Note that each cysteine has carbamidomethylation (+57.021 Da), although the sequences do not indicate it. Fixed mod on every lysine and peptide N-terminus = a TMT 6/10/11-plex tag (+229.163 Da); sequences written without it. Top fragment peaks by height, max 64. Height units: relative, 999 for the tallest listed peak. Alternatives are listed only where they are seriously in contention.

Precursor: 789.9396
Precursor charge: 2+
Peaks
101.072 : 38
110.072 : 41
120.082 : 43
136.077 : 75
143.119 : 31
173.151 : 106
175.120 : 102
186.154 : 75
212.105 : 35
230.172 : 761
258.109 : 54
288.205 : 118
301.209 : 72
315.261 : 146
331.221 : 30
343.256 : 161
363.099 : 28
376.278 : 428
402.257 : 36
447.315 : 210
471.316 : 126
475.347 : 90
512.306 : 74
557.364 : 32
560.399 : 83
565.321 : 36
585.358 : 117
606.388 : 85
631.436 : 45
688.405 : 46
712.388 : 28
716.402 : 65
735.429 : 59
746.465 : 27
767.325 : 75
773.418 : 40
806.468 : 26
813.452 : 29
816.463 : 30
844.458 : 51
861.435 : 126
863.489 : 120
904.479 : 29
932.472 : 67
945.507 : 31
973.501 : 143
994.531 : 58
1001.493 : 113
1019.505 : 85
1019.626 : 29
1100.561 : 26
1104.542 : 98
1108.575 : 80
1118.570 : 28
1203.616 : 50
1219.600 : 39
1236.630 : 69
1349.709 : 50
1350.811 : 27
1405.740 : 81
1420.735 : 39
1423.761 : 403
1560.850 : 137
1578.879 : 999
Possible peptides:
1. LQNMGAQ[Deamidated]MVK | confident, 99%
Modifications: deamidation on Q7; Monoisotopic mass: 1577.8675 Da; Cleavages seen: 9 of 9; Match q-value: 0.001; Measured neutral mass: 1577.865 Da; Order taken from the database: none
Peak annotations:
1578.879,p
230.172,intact tag
376.278,y1
343.256,b1
315.261,a1
973.501,b7
471.316,b2
863.489,y6
585.358,b3
1104.542,b8
475.347,y2
606.388,y3
1108.575,y8
1236.630,y9
716.402,b4
735.429,y4
994.531,y7
258.109,int(GAQ[Deamidated])
844.458,b6
1203.616,b9
688.405,a4
773.418,b5
1219.600,y9-17
101.072,imm. Q
557.364,a3
945.507,a7
816.463,a6
806.468,y5

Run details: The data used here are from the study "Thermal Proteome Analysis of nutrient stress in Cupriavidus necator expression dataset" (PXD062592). The material is from Cupriavidus necator H16. Digestion protease: trypsin. Mass spectrometer: Q Exactive. Fragment m/z values are singly charged equivalents where a charge could be assigned, and as recorded otherwise.